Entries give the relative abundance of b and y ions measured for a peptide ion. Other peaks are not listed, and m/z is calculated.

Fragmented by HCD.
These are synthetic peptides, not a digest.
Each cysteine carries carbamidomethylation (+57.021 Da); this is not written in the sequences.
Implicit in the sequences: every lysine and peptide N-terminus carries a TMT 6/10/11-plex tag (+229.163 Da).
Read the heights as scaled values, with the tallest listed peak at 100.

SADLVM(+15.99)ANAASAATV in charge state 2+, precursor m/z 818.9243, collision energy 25
• 219.134 | 45 (y2)
• 290.171 | 18 (y3)
• 448.240 | 9 (y5)
• 503.266 | 27 (b3)
• 616.350 | 27 (b4)
• 715.419 | 100 (b5)
• 862.454 | 64 (b6)
• 933.491 | 45 (b7)
• 1047.534 | 36 (b8)
• 1118.571 | 55 (b9)
• 1189.608 | 64 (b10)
• 1276.641 | 36 (b11)
• 1347.678 | 36 (b12)
• 1418.715 | 18 (b13)

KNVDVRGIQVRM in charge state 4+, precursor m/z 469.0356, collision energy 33
• 351.239 | 2 (b2^2)
• 390.917 | 1 (b6^3)
• 400.773 | 2 (b3^2)
• 458.287 | 100 (b4^2)
• 479.784 | 76 (y8^2)
• 490.305 | 3 (b9^3)
• 533.286 | 2 (y4)
• 703.392 | 3 (y6)

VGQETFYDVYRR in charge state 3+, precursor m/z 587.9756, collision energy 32
• 166.114 | 2 (y2^2)
• 175.119 | 48 (y1)
• 247.645 | 4 (y3^2)
• 297.180 | 100 (y4^2)
• 329.239 | 12 (b1)
• 331.220 | 4 (y2)
• 354.693 | 8 (y5^2)
• 386.260 | 6 (b2)
• 436.225 | 12 (y6^2)
• 494.283 | 9 (y3)
• 509.759 | 11 (y7^2)
• 514.319 | 24 (b3)
• 560.283 | 36 (y8^2)
• 593.352 | 13 (y4)
• 624.804 | 2 (y9^2)
• 643.361 | 43 (b4)
• 688.833 | 2 (y10^2)
• 708.379 | 13 (y5)
• 717.344 | 29 (y11^2)
• 744.409 | 38 (b5)
• 794.404 | 38 (b11^2)
• 871.442 | 9 (y6)
• 891.477 | 22 (b6)
• 1018.510 | 7 (y7)
• 1054.541 | 3 (b7)
• 1169.568 | 39 (b8)
• 1268.636 | 2 (b9)

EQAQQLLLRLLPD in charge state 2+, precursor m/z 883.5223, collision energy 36
• 231.098 | 23 (y2)
• 359.213 | 30 (b1)
• 487.271 | 19 (b2)
• 558.308 | 12 (b3)
• 655.393 | 55 (b9^2)
• 686.367 | 11 (b4)
• 711.935 | 44 (b10^2)
• 768.477 | 100 (b11^2)
• 814.426 | 20 (b5)
• 927.510 | 16 (b6)
• 1040.594 | 14 (b7)
• 1080.678 | 10 (y9)
• 1153.678 | 10 (b8)
• 1279.773 | 14 (y11)
• 1407.832 | 10 (y12)

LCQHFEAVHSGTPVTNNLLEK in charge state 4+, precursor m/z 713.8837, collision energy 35
• 309.705 | 3 (y3^2)
• 343.254 | 21 (b1)
• 376.276 | 92 (y1)
• 384.705 | 16 (b4^2)
• 451.231 | 4 (b9^3)
• 458.239 | 8 (b5^2)
• 480.241 | 3 (b10^3)
• 503.285 | 4 (b2)
• 505.318 | 100 (y2)
• 522.760 | 21 (b6^2)
• 530.814 | 8 (y7^2)
• 532.931 | 7 (b12^3)
• 558.279 | 30 (b7^2)
• 565.282 | 4 (b13^3)
• 598.305 | 7 (b14^3)
• 607.813 | 16 (b8^2)
• 618.402 | 94 (y3)
• 631.344 | 10 (b3)
• 670.002 | 5 (b16^3)
• 676.343 | 16 (b9^2)
• 719.859 | 10 (b10^2)
• 731.486 | 16 (y4)
• 748.369 | 10 (b11^2)
• 768.402 | 13 (b4)
• 798.893 | 21 (b12^2)
• 896.954 | 9 (b14^2)
• 915.471 | 6 (b5)
• 1004.499 | 9 (b16^2)
• 1044.513 | 14 (b6)
• 1061.521 | 10 (b17^2)
• 1115.551 | 19 (b7)
• 1214.619 | 27 (b8)

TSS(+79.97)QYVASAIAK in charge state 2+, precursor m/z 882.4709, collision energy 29
• 331.218 | 16 (b1)
• 376.276 | 100 (y1)
• 418.250 | 12 (b2)
• 447.313 | 33 (y2)
• 560.397 | 6 (y3)
• 585.248 | 2 (b3)
• 631.434 | 8 (y4)
• 718.466 | 17 (y5)
• 789.503 | 32 (y6)
• 876.370 | 7 (b5)
• 888.572 | 13 (y7)
• 1046.476 | 3 (b7)
• 1051.635 | 6 (y8)
• 1179.693 | 6 (y9)